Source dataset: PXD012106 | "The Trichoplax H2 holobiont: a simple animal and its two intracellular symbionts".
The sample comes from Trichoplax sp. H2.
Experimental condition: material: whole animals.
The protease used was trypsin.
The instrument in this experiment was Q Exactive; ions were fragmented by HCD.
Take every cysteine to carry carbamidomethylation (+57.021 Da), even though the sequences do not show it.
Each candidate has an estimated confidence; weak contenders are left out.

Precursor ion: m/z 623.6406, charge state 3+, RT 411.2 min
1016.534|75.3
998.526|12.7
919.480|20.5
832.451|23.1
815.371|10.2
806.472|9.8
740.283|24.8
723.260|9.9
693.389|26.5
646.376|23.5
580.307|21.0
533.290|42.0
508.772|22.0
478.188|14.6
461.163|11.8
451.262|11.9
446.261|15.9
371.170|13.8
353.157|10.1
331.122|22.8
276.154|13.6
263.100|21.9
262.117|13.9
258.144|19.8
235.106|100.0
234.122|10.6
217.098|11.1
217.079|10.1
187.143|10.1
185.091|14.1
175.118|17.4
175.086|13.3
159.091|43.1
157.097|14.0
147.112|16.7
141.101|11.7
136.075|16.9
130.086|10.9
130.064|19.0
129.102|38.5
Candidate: DFSENFLPSWLSAVEK (confident)
Monoisotopic mass: 1867.8992 Da | Precursor mass error: +0.4 ppm | Share of listed intensity explained: 79% | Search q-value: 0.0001 | Precursor neutral mass: 1867.900 Da | Order not fixed by the main ion series: D1-F2, S3-F6, A13-V14
Annotation: 147.112 = y1 | 276.154 = y2 | 446.261 = y4 | 533.290 = y5 | 646.376 = y6 | 832.451 = y7 | 919.480 = y8 | 1016.534 = y9 | 508.772 = y9++ | 263.100 = b2 | 740.283 = b6 | 129.102 = y1-H2O | 130.086 = y1-NH3 | 258.144 = y2-H2O | 998.526 = y9-H2O | 461.163 = b4-H2O | 723.260 = b6-NH3 | 235.106 = a2 | 157.097 = internal-PS-CO | 185.091 = internal-PS | 217.079 = internal-SE | 234.122 = internal-NF-CO | 262.117 = internal-NF | 331.122 = internal-SEN | 353.157 = internal-PSW-H2O | 371.170 = internal-PSW | 478.188 = internal-FSEN | 159.091 = imm W